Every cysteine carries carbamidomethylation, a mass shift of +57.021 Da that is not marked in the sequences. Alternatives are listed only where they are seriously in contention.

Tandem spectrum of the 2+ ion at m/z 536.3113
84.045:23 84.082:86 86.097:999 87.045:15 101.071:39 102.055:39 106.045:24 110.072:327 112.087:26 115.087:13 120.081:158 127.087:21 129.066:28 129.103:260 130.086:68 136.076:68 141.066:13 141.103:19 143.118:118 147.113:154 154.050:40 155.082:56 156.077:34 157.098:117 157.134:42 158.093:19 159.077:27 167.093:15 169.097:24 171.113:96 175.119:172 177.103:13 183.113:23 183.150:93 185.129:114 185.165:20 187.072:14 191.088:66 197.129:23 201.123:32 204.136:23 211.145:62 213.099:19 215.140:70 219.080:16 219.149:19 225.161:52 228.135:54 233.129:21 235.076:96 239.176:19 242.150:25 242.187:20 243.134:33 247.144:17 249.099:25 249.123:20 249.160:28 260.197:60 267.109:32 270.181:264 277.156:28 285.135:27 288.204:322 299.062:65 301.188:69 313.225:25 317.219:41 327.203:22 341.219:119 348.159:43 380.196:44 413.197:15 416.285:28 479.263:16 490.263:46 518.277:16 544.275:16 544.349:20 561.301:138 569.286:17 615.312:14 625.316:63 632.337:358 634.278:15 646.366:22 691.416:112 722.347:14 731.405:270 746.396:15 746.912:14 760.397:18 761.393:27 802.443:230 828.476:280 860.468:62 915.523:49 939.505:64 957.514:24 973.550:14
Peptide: GVLAVAASDLR
Confidence in the match: 99%
Alternatives: none
PTMs: none
Formula: C46H82N14O15
Calculated mass: 1070.6084 Da
Error: -0.3 ppm
Intensity explained: 53%
Bond coverage: 8 of 10
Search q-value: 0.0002
Protein: dTDP-glucose 4,6-dehydratase (strE2, A0ABY3YWX4)
Position in protein: 231-241
Precursor neutral mass: 1070.608 Da
Fragment ions: y(1) +R = 175.119, y(2) +L = 288.204, y(4) +SD = 490.263, y(5) +A = 561.301, y(6) +A = 632.337, y(7) +V = 731.405, y(8) +A = 802.443, y(9) +L = 915.523, b(2) +GV = 157.098, b(3) +L = 270.181, b(4) +A = 341.219, y(1)-NH3 = 158.093, y(5)-NH3 = 544.275, y(6)-NH3 = 615.312, a(2) = 129.103, a(3) = 242.187, a(4) = 313.225, int. AS-H2O = 141.066, int. AV-CO = 143.118, int. LA-CO = 157.134, int. AS = 159.077, int. AV = 171.113, int. LA = 185.129, int. AVA = 242.150, immonium L/I = 86.097, immonium R-NH3 = 112.087

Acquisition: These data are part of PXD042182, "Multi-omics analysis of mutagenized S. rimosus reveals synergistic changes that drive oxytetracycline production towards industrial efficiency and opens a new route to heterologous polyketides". The sample was sourced from Streptomyces rimosus subsp. rimosus. Glass-bead lysis in ammonium bicarbonate, trifluoroethanol, DTT/iodoacetamide, trypsin digestion, SepPak cleanup; nanoLC C18 67 min gradient on Q Exactive Plus, data-dependent top 10 HCD; MaxQuant label-free quantification. Experimental condition: material: cells. The digesting enzyme was trypsin. Note that fragments of known charge are reported as if singly charged.